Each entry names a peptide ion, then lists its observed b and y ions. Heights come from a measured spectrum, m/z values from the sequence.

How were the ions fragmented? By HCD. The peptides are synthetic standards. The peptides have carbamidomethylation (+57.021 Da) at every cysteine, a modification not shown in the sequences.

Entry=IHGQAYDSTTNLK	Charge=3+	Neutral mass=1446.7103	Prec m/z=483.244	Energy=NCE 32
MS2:
m/z 147.113 (10)[y(1)] m/z 251.150 (42)[b(2)] m/z 254.137 (2)[b(5)^2+] m/z 260.197 (10)[y(2)] m/z 308.172 (12)[b(3)] m/z 374.240 (15)[y(3)]
m/z 436.230 (34)[b(4)] m/z 475.287 (34)[y(4)] m/z 507.267 (100)[b(5)] m/z 576.335 (27)[y(5)] m/z 599.291 (2)[y(11)^2+] m/z 663.367 (50)[y(6)]
m/z 670.331 (12)[b(6)] m/z 778.394 (52)[y(7)] m/z 785.358 (8)[b(7)] m/z 941.457 (3)[y(8)]

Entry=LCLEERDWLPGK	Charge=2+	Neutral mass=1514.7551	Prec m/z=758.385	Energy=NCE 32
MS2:
m/z 147.113 (12)[y(1)] m/z 204.134 (19)[y(2)] m/z 274.122 (10)[b(2)] m/z 301.187 (100)[y(3)] m/z 387.206 (1)[b(3)] m/z 414.271 (4)[y(4)]
m/z 458.713 (1)[b(7)^2+] m/z 500.764 (1)[y(8)^2+] m/z 516.249 (1)[b(4)] m/z 551.753 (3)[b(8)^2+] m/z 600.350 (2)[y(5)] m/z 608.295 (1)[b(9)^2+]
m/z 621.828 (1)[y(10)^2+] m/z 645.291 (1)[b(5)] m/z 701.843 (4)[y(11)^2+] m/z 801.392 (3)[b(6)] m/z 871.478 (1)[y(7)] m/z 916.419 (18)[b(7)]
m/z 1000.521 (4)[y(8)] m/z 1102.499 (25)[b(8)] m/z 1129.564 (5)[y(9)] m/z 1215.583 (69)[b(9)] m/z 1242.648 (10)[y(10)] m/z 1369.657 (3)[b(11)]
m/z 1402.678 (1)[y(11)]

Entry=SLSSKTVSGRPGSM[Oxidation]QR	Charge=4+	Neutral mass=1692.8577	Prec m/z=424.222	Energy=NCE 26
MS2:
m/z 201.123 (8)[b(2)] m/z 424.214 (40)[y(7)^2+] m/z 440.566 (6)[y(12)^3+] m/z 452.725 (4)[y(8)^2+] m/z 469.577 (6)[y(13)^3+] m/z 496.241 (21)[y(9)^2+]
m/z 498.588 (100)[y(14)^3+] m/z 536.283 (8)[y(15)^3+] m/z 545.775 (10)[y(10)^2+] m/z 596.299 (24)[y(11)^2+] m/z 660.346 (4)[y(12)^2+] m/z 703.862 (3)[y(13)^2+]

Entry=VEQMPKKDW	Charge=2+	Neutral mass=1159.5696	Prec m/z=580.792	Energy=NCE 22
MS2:
m/z 205.097 (100)[y(1)] m/z 229.118 (17)[b(2)] m/z 320.124 (9)[y(2)] m/z 357.177 (30)[b(3)] m/z 466.737 (51)[y(7)^2+] m/z 478.747 (25)[b(8)^2+]
m/z 488.217 (7)[b(4)] m/z 531.258 (23)[y(8)^2+] m/z 673.367 (50)[y(5)] m/z 804.407 (16)[y(6)] m/z 841.460 (12)[b(7)] m/z 932.466 (21)[y(7)]

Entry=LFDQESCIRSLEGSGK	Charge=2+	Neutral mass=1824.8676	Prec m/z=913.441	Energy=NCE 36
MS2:
m/z 147.113 (51)[y(1)] m/z 204.134 (68)[y(2)] m/z 261.160 (66)[b(2)] m/z 291.166 (40)[y(3)] m/z 348.188 (97)[y(4)] m/z 376.187 (26)[b(3)]
m/z 477.230 (16)[y(5)] m/z 725.851 (43)[y(13)^2+] m/z 783.365 (23)[y(14)^2+] m/z 833.448 (49)[y(8)] m/z 856.899 (19)[y(15)^2+] m/z 1106.562 (45)[y(10)]
m/z 1193.594 (100)[y(11)] m/z 1322.637 (60)[y(12)] m/z 1450.695 (40)[y(13)] m/z 1565.722 (44)[y(14)]

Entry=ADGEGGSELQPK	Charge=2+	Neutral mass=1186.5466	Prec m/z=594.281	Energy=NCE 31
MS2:
m/z 147.113 (23)[y(1)] m/z 187.071 (50)[b(2)] m/z 244.093 (32)[b(3)] m/z 244.166 (69)[y(2)] m/z 373.135 (9)[b(4)] m/z 472.738 (7)[y(9)^2+]
m/z 701.383 (14)[y(6)] m/z 758.404 (26)[y(7)] m/z 815.426 (100)[y(8)] m/z 944.468 (10)[y(9)] m/z 1001.490 (18)[y(10)]

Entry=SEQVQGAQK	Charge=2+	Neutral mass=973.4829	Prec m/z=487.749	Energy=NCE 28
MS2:
m/z 147.113 (25)[y(1)] m/z 217.082 (83)[b(2)] m/z 266.148 (2)[y(5)^2+] m/z 275.171 (13)[y(2)] m/z 345.140 (55)[b(3)] m/z 346.208 (7)[y(3)]
m/z 379.711 (16)[y(7)^2+] m/z 403.230 (62)[y(4)] m/z 444.209 (18)[b(4)] m/z 531.289 (100)[y(5)] m/z 572.267 (4)[b(5)] m/z 629.289 (2)[b(6)]
m/z 630.357 (83)[y(6)] m/z 700.326 (6)[b(7)] m/z 758.416 (87)[y(7)] m/z 828.385 (2)[b(8)]

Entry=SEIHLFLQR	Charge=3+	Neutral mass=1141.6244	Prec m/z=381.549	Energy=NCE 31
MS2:
m/z 175.119 (25)[y(1)] m/z 217.082 (12)[b(2)] m/z 303.178 (19)[y(2)] m/z 407.240 (57)[y(6)^2+] m/z 416.262 (36)[y(3)] m/z 463.782 (4)[y(7)^2+]
m/z 467.225 (10)[b(4)] m/z 528.303 (1)[y(8)^2+] m/z 563.330 (82)[y(4)] m/z 580.309 (4)[b(5)] m/z 676.414 (100)[y(5)] m/z 727.377 (1)[b(6)]
m/z 813.473 (14)[y(6)]

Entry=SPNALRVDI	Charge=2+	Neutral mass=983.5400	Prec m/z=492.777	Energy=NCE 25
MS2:
m/z 132.102 (22)[y(1)] m/z 185.092 (29)[b(2)] m/z 247.129 (12)[y(2)] m/z 299.135 (6)[b(3)] m/z 369.716 (5)[b(7)^2+] m/z 370.172 (16)[b(4)]
m/z 427.230 (35)[b(8)^2+] m/z 449.261 (100)[y(8)^2+] m/z 483.256 (7)[b(5)] m/z 502.298 (23)[y(4)] m/z 615.382 (51)[y(5)] m/z 686.420 (53)[y(6)]
m/z 738.426 (9)[b(7)] m/z 800.462 (66)[y(7)] m/z 853.453 (13)[b(8)]

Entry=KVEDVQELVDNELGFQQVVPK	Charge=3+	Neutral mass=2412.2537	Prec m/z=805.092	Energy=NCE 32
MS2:
m/z 147.113 (12)[y(1)] m/z 228.171 (2)[b(2)] m/z 244.166 (100)[y(2)] m/z 343.234 (25)[y(3)] m/z 349.713 (1)[y(6)^2+] m/z 350.187 (4)[b(6)^2+]
m/z 357.213 (4)[b(3)] m/z 414.709 (5)[b(7)^2+] m/z 423.248 (2)[y(7)^2+] m/z 442.302 (4)[y(4)] m/z 471.251 (5)[b(8)^2+] m/z 472.240 (4)[b(4)]
m/z 508.300 (3)[y(9)^2+] m/z 520.785 (2)[b(9)^2+] m/z 570.361 (9)[y(5)] m/z 571.309 (12)[b(5)] m/z 635.320 (1)[b(11)^2+] m/z 698.420 (10)[y(6)]
m/z 699.367 (10)[b(6)] m/z 699.841 (19)[b(12)^2+] m/z 756.383 (1)[b(13)^2+] m/z 784.894 (1)[b(14)^2+] m/z 828.410 (31)[b(7)] m/z 845.488 (8)[y(7)]
m/z 858.428 (1)[b(15)^2+] m/z 902.509 (47)[y(8)] m/z 922.457 (2)[b(16)^2+] m/z 941.494 (27)[b(8)] m/z 986.487 (4)[b(17)^2+] m/z 1015.594 (18)[y(9)]
m/z 1036.021 (2)[b(18)^2+] m/z 1040.562 (23)[b(9)] m/z 1144.636 (3)[y(10)] m/z 1155.589 (10)[b(10)] m/z 1258.679 (3)[y(11)] m/z 1269.632 (4)[b(11)]
m/z 1373.706 (5)[y(12)] m/z 1398.675 (9)[b(12)] m/z 1511.759 (4)[b(13)] m/z 1568.780 (2)[b(14)] m/z 1715.849 (2)[b(15)]